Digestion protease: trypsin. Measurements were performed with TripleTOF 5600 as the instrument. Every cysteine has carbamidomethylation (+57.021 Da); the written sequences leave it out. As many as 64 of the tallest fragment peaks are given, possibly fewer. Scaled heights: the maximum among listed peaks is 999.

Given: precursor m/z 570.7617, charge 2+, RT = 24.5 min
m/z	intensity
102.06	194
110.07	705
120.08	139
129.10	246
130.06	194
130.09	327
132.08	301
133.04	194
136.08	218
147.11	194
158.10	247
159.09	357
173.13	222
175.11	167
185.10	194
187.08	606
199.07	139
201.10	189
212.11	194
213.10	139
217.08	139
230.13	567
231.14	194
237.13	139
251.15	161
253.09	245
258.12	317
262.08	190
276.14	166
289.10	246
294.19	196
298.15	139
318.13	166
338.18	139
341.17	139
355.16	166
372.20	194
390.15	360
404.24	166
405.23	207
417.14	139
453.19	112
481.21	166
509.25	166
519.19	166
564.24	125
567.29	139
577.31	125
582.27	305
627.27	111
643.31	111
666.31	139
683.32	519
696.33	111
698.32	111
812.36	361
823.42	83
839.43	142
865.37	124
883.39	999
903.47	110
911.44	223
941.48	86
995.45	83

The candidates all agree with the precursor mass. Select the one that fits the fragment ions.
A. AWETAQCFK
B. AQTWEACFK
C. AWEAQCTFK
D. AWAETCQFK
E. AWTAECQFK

Option D, AWAETCQFK. b and y ions with a match: 5 for A, 2 for B, 5 for C, 7 for D and 5 for E.

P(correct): 99%
Fragment assignments:
y1	147.11
y2	294.19
y4	582.27
y5	683.32
y6	812.36
y7	883.39
b2	258.12
y1-NH3	130.09
y7-H2O	865.37
a2	230.13
internal-TCQ	390.15
internal-ETCQ	519.19
immonium F	120.08
immonium C(cam)	133.04